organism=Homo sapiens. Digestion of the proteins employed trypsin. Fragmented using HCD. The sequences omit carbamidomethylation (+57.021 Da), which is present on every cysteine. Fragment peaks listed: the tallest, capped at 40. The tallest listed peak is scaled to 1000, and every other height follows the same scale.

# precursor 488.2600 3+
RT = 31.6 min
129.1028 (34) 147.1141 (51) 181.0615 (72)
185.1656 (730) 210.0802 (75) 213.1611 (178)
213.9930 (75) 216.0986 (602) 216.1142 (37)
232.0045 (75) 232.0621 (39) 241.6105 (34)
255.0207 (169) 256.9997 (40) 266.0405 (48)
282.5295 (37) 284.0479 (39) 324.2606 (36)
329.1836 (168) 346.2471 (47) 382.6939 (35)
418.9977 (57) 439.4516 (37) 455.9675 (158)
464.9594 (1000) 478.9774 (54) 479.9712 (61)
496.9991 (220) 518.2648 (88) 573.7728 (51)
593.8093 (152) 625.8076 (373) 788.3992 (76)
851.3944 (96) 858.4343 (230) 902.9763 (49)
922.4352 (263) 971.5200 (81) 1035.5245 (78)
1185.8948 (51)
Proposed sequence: VISQIAM(ox)NDEKAK
Confidence: 0.99
Modified residues: oxidation on M7
Chemical formula: C61H107N17O22S
Species: Homo sapiens
Precursor neutral mass: 1461.758 Da
Order taken from the database: V1-I2, S3-Q4, M7-E10, K11-A12
Explained peaks:
129.1028 (34)[y(1)-H2O] 147.1141 (51)[y(1)] 181.0615 (72)[?]
185.1656 (730)[a(2)] 210.0802 (75)[?] 213.1611 (178)[b(2)]
213.9930 (75)[?] 216.0986 (602)[?] 216.1142 (37)[?]
232.0045 (75)[?] 232.0621 (39)[?] 241.6105 (34)[?]
255.0207 (169)[?] 256.9997 (40)[?] 266.0405 (48)[?]
282.5295 (37)[?] 284.0479 (39)[?] 324.2606 (36)[?]
329.1836 (168)[internal-ISQ] 346.2471 (47)[y(3)] 382.6939 (35)[?]
418.9977 (57)[?] 439.4516 (37)[?] 455.9675 (158)[?]
464.9594 (1000)[?] 478.9774 (54)[?] 479.9712 (61)[?]
496.9991 (220)[?] 518.2648 (88)[y(9)++] 573.7728 (51)[y(10)-NH3++]
593.8093 (152)[y(11)-CH4SO++] 625.8076 (373)[y(11)++] 788.3992 (76)[?]
851.3944 (96)[y(7)] 858.4343 (230)[y(8)-CH4SO] 902.9763 (49)[?]
922.4352 (263)[y(8)] 971.5200 (81)[y(9)-CH4SO] 1035.5245 (78)[y(9)]
1185.8948 (51)[?]